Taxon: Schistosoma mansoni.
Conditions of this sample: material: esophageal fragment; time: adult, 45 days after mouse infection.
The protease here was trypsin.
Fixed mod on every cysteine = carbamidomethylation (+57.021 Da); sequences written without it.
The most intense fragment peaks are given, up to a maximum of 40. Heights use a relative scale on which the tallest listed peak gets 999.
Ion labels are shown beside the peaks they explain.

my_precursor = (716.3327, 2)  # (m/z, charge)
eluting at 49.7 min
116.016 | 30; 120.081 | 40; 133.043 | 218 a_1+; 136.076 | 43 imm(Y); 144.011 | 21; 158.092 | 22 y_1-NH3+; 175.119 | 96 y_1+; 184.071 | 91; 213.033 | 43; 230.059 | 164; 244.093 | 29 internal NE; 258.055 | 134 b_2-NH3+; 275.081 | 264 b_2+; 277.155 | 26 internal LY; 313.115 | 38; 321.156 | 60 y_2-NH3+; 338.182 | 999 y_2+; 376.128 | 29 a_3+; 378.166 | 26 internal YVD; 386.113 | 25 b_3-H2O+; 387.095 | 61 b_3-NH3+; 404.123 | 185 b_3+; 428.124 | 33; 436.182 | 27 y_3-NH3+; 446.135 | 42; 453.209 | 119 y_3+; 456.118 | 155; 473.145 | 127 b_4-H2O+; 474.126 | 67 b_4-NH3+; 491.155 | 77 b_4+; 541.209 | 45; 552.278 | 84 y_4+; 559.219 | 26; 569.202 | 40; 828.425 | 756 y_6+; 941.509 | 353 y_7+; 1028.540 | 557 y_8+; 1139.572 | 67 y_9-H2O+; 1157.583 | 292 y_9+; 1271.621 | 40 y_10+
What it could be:
* CNESILYVDYR [0.99]
Mods: only the fixed ones; Chemical formula: C62H94N16O21S; Matched intensity: 86%; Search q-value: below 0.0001; Observed mass: 1430.651 Da; Order not fixed by the main ion series: L6-Y7